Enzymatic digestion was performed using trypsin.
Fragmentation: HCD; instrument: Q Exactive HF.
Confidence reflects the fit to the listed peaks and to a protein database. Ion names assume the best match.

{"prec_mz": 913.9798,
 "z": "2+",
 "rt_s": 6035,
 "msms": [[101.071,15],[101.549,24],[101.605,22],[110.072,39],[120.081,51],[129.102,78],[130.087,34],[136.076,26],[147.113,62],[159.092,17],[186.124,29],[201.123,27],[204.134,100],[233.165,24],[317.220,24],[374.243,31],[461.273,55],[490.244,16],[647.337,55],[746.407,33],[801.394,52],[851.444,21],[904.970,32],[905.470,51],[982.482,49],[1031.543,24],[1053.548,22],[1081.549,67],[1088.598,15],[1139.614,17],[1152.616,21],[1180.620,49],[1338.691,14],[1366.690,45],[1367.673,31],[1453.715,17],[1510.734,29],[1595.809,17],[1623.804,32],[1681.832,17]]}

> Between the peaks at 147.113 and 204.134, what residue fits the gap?
Gap: 57.021 | Match: glycine (G) | Residue mass: 57.021

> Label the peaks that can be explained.
mz,ion
204.134,y2
129.102,y1-H2O
1081.549,b9
147.113,y1
461.273,y5
647.337,y7
120.081,imm F
905.470,p-NH3++
1180.620,b10
982.482,b8
1366.690,b12
130.087,y1-NH3
746.407,y8
904.970,p-H2O++
1623.804,b15
374.243,y4
1510.734,b14
186.124,y2-H2O
317.220,y3
851.444,b7
1595.809,y15-H2O
1453.715,b13
490.244,b4
1338.691,a12

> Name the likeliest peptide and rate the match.
RGFEFTLMVVGESGLGK, confident

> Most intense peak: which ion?
m/z 204.134 is y2: the last 2 residues (GK), charge 1+.

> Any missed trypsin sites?
1 missed, following R1.

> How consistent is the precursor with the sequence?
Compared with the calculated m/z (913.9771), the error amounts to +2.9 ppm.